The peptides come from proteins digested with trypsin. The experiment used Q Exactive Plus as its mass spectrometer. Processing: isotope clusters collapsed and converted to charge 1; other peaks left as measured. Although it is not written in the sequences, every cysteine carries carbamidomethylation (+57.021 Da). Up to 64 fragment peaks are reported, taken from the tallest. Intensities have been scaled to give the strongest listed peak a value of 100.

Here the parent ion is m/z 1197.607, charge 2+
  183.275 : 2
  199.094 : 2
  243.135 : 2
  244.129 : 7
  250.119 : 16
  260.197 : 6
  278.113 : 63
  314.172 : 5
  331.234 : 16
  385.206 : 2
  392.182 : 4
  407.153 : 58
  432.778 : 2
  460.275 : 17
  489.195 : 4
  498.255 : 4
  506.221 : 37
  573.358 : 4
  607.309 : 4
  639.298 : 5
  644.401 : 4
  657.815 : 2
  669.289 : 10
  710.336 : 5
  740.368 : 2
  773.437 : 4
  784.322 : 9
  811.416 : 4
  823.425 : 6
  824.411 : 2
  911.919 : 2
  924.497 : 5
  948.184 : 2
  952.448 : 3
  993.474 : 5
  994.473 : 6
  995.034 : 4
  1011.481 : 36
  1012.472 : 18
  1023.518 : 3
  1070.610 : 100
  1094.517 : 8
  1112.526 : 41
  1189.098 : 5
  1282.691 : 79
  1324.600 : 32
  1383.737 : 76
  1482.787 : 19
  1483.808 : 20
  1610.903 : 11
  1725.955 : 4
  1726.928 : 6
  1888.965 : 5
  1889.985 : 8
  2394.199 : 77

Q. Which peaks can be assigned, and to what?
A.
mz,ion
260.197,y2
331.234,y3
460.275,y4
573.358,y5
644.401,y6
773.437,y7
1070.610,y10
1282.691,y12
1383.737,y13
1482.787,y14
1610.903,y15
1725.955,y16
1888.965,y17
278.113,b2
407.153,b3
506.221,b4
669.289,b5
784.322,b6
1011.481,b8
1112.526,b9
1324.600,b11
489.195,b4-NH3
993.474,b8-H2O
1094.517,b9-H2O
250.119,a2
1189.098,prec-NH3++
2394.199,prec
243.135,int IE
244.129,int DK
314.172,int IEA
385.206,int AIEA
392.182,int YEV
498.255,int PSIEA
639.298,int PDPSIE

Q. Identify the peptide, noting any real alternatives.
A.
1. NYEVYDKVTPDPSIEAIEAIK: 99%

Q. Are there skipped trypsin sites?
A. Count: 1. Location: after K7.